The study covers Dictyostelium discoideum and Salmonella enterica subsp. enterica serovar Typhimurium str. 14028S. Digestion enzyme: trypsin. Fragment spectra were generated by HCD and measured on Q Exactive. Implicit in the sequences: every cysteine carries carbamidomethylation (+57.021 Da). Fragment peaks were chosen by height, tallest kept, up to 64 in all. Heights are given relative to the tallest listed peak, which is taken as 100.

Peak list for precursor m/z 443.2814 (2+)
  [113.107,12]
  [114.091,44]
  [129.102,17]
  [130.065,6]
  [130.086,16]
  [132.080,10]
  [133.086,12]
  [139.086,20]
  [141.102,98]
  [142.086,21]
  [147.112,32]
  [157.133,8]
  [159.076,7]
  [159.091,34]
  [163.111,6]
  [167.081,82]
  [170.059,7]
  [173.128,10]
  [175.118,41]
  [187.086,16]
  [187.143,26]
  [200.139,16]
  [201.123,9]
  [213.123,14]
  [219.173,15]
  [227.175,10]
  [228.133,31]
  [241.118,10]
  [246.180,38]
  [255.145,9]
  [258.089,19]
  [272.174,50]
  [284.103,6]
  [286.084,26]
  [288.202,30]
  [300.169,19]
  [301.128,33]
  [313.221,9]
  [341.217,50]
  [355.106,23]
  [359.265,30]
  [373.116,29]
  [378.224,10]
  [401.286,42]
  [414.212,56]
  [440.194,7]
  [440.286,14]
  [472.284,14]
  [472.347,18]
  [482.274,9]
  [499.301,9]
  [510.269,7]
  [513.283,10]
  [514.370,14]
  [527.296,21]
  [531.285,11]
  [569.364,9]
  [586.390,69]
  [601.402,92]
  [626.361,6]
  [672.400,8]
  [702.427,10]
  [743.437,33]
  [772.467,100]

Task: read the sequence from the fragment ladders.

The precursor at m/z 443.2814, charge 2+, has a neutral mass of 884.548 Da.

y ions in order from the C-terminus, measured from water plus a proton (19.018):
y1 147.112: +128.094 = K
y2 246.180: +99.068 = V
y3 359.265: +113.085 = L/I
y4 472.347: +113.082 = L/I
y5 586.390: +114.043 = N
y6 772.467: +186.077 = W
From the final y ion to the full peptide (MH+): 113.09 = L/I

From a start of one proton (1.007), the b ions read from the N-terminal end:
b2 300.169: +299.162 = a mass that would fit L/I + W
b3 414.212: +114.043 = N
b4 527.296: +113.084 = L/I
Last b ion to MH+ minus water: 340.25 = a stretch of undetermined residues

The peptide that matches is IWNLLVK, with a calculated mass of 884.548 Da. These steps cannot tell L from I.

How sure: high
Assignments:
129.10,y1-H2O
130.09,y1-NH3
147.11,y1
159.09,W immonium
246.18,y2
272.17,a2
300.17,b2
341.22,internal NLL
359.27,y3
378.22,y6-NH3^2+
414.21,b3
440.29,internal NLLV
472.35,y4
499.30,a4
510.27,b4-NH3
527.30,b4
569.36,y5-NH3
586.39,y5
772.47,y6